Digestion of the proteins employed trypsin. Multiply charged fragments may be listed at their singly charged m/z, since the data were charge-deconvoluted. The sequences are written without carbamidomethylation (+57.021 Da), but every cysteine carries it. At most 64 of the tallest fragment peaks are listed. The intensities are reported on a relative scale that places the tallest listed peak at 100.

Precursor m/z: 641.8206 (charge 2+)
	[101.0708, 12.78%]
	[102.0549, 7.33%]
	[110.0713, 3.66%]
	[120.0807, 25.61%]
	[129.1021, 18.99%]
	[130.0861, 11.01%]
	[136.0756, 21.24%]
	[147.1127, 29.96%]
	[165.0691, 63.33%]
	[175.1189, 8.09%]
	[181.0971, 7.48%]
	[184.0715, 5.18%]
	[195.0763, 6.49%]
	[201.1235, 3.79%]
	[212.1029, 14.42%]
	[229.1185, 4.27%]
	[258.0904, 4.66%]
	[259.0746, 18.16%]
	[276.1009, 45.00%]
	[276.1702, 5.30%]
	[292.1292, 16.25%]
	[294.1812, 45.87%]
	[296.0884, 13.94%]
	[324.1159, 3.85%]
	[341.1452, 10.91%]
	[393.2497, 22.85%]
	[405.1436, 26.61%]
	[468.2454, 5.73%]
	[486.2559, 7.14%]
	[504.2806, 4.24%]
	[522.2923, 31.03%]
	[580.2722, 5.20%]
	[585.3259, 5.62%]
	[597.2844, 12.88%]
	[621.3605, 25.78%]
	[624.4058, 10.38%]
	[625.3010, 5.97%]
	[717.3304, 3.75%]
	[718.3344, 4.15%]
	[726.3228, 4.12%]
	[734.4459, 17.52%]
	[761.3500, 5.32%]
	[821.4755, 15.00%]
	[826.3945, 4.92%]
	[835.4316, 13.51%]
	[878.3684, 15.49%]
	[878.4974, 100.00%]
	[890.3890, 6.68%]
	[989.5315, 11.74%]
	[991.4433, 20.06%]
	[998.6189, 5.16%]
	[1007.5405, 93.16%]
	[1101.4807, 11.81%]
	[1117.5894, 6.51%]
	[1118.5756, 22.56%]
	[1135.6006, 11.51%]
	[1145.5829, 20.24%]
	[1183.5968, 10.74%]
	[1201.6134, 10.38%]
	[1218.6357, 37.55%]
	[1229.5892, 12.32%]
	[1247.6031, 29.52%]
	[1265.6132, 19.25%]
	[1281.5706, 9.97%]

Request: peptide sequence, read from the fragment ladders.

The precursor m/z of 641.8206 at charge 2+ translates to a neutral mass of 1281.627 Da.

y ladder as read from the C-terminus, with water plus a proton (19.018) as the base:
y1 147.1127: +128.0949 = K
y2 294.1812: +147.0685 = F
y3 393.2497: +99.0685 = V
y4 522.2923: +129.0426 = E
y5 621.3605: +99.0682 = V
y6 734.4459: +113.0854 = L/I
y7 821.4755: +87.0296 = S
y8 878.4974: +57.0219 = G
y9 1007.5405: +129.0431 = E
y10 1135.6006: +128.0601 = Q
From: last y ion; to: whole peptide (MH+); difference: 147.03 = M(+15.99)

The b-ion series, read from the N-terminus, with a start of 1.007 (one proton):
b2 276.1009: +275.0936 = a gap that could be M(+15.99) + Q
b3 405.1436: +129.0427 = E
b(n) 761.3500: +356.2064 = an unread stretch
b(n) 890.3890: +129.0390 = E
Last b ion to MH+ minus water: 374.23 = an unread stretch

We match the spectrum to M[Oxidation]QEGSLVEVFK, calculated mass 1281.627 Da. The steps do not tell L from I, so the letters chosen there are not shown by the ladders.

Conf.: high, 99%
Annotated peaks:
| m/z | ion |
|---|---|
| 878.4974 | y8 |
| 1007.5405 | y9 |
| 294.1812 | y2 |
| 276.1009 | b2 |
| 522.2923 | y4 |
| 147.1127 | y1 |
| 405.1436 | b3 |
| 621.3605 | y5 |
| 120.0807 | imm F |
| 393.2497 | y3 |
| 1118.5756 | y10-NH3 |
| 129.1021 | y1-H2O |
| 259.0746 | b2-NH3 |
| 734.4459 | y6 |
| 821.4755 | y7 |
| 212.1029 | b2-CH4SO |
| 101.0708 | imm Q |
| 989.5315 | y9-H2O |
| 1135.6006 | y10 |
| 130.0861 | y1-NH3 |
| 341.1452 | b3-CH4SO |
| 102.0549 | imm E |
| 890.3890 | b8 |
| 1117.5894 | y10-H2O |
| 761.3500 | b7 |
| 276.1702 | y2-H2O |
| 826.3945 | b8-CH4SO |
| 258.0904 | b2-H2O |
| 229.1185 | int VE |
| 504.2806 | y4-H2O |
| 201.1235 | int SL |